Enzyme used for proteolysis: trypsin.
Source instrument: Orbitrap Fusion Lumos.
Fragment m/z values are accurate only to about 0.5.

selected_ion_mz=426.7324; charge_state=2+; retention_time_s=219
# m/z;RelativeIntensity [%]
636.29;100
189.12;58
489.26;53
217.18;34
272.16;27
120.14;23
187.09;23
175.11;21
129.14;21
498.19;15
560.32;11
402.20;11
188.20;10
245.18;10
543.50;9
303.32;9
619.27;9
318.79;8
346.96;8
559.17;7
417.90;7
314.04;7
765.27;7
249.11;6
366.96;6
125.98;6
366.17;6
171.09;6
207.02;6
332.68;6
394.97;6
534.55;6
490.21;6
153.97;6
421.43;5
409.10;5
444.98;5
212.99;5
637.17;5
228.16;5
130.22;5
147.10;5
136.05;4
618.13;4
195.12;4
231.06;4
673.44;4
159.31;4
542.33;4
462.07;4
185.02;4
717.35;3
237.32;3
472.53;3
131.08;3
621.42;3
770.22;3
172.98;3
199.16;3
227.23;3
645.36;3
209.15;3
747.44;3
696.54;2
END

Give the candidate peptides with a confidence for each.
SEFSVKR, probability 0.99

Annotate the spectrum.
120.14 [imm. F]; 175.11 [y1]; 189.12 [a2]; 199.16 [b2-H2O]; 217.18 [b2]; 245.18 [y4(2+)]; 303.32 [y2]; 318.79 [y5(2+)]; 402.20 [y3]; 489.26 [y4]; 490.21 [y4+i]; 619.27 [y5-NH3]; 636.29 [y5]; 637.17 [y5+i]; 747.44 [y6-H2O]

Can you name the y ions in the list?
y1, y2, y3, y4 and y5.

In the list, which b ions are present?
b2.